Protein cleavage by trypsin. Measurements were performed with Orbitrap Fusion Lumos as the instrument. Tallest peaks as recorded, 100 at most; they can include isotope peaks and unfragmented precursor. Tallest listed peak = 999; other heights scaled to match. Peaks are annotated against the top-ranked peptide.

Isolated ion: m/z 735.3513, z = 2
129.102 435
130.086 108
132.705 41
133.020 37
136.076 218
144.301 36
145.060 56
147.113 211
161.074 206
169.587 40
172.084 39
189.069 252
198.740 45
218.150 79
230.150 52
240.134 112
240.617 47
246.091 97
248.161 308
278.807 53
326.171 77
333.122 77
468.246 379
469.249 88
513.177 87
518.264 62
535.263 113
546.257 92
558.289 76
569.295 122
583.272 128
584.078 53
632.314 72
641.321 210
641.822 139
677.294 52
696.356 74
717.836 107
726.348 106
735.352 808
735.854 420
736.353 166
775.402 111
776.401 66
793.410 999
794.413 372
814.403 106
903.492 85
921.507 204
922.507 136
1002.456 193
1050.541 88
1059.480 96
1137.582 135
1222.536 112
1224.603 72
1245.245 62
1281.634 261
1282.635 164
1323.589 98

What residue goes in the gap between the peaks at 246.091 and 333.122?
Here the gap is 87.031, a match for serine (S) with its residue mass of 87.032.

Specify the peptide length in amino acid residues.
The peptide is 14 residues long.

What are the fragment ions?
129.102 is y1-H2O; 130.086 is y1-NH3; 136.076 is immonium Y; 145.060 is internal GS; 147.113 is y1; 161.074 is a2; 189.069 is b2; 230.150 is y2-H2O; 246.091 is b3; 248.161 is y2; 326.171 is internal PLD; 333.122 is b4; 468.246 is y4; 469.249 is y4+i; 546.257 is internal PLDGY; 569.295 is y10^2; 583.272 is y5; 632.314 is y12-H2O^2; 641.321 is y12^2; 641.822 is y12^2+i; 677.294 is b7; 696.356 is y6; 726.348 is p-H2O^2; 735.352 is p^2; 735.854 is p^2+i; 736.353 is p^2+2i; 775.402 is y7-H2O; 776.401 is y7-H2O+i; 793.410 is y7; 794.413 is y7+i; 903.492 is y8-H2O; 921.507 is y8; 922.507 is y8+i; 1002.456 is b10; 1050.541 is y9; 1059.480 is b11; 1137.582 is y10; 1222.536 is b12; 1224.603 is y11; 1281.634 is y12; 1282.635 is y12+i; 1323.589 is b13

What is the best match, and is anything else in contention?
GMGSSEKPLDGYTK, probability 99%

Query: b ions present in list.
b2, b3, b4, b7, b10, b11, b12 and b13.

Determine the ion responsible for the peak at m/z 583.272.
The peak at m/z 583.272 is y5: the last 5 residues (DGYTK), charge 1+.